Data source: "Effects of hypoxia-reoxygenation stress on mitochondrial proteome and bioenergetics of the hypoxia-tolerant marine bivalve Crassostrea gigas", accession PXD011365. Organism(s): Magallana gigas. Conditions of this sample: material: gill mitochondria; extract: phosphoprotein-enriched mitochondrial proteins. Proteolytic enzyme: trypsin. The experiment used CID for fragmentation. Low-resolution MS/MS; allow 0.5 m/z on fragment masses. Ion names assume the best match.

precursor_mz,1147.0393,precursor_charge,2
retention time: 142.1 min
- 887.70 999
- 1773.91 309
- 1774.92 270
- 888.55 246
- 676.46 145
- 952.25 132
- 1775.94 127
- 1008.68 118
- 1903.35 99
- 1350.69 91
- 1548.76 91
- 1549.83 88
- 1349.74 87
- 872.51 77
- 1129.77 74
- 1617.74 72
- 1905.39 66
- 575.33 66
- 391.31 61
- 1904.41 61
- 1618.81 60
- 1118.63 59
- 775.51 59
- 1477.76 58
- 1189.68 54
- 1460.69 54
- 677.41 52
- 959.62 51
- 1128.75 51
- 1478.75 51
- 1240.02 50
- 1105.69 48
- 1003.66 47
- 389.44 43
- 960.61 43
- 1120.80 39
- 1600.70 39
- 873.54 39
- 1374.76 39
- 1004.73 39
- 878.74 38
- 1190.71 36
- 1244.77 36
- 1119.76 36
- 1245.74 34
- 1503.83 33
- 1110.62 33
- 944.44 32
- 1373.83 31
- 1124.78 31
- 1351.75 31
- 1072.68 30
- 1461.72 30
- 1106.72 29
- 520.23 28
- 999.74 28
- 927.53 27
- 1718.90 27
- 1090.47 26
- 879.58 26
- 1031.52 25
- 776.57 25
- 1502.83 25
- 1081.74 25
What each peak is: 389.44 (y3) | 575.33 (y4) | 676.46 (y5) | 775.51 (y6) | 888.55 (y7) | 1003.66 (y8) | 1118.63 (y9) | 1189.68 (y10) | 1349.74 (y11) | 1477.76 (y12) | 1548.76 (y13) | 1773.91 (y15) | 887.70 (y15²⁺) | 952.25 (y16²⁺) | 1008.68 (y17²⁺) | 391.31 (b3) | 520.23 (b4) | 944.44 (b8) | 1617.74 (b14) | 1718.90 (b15) | 1460.69 (y12-NH3) | 927.53 (b8-NH3) | 1600.70 (b14-NH3) | 677.41 (y5 isotope) | 776.57 (y6 isotope) | 1119.76 (y9 isotope) | 1190.71 (y10 isotope) | 1350.69 (y11 isotope) | 1461.72 (y12-NH3 isotope) | 1478.75 (y12 isotope) | 1549.83 (y13 isotope) | 1618.81 (b14 isotope) | 1774.92 (y15 isotope)
Interpretation: NYIEPQAQC[+57.0215]ADDLVTWLEK (prob. 0.99)
Mods: carbamidomethylation on C9
Precursor error: -4.0 ppm
Share of listed intensity explained: 72%
Cleavages seen: 14 of 18
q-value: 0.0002
Neutral mass: 2292.064 Da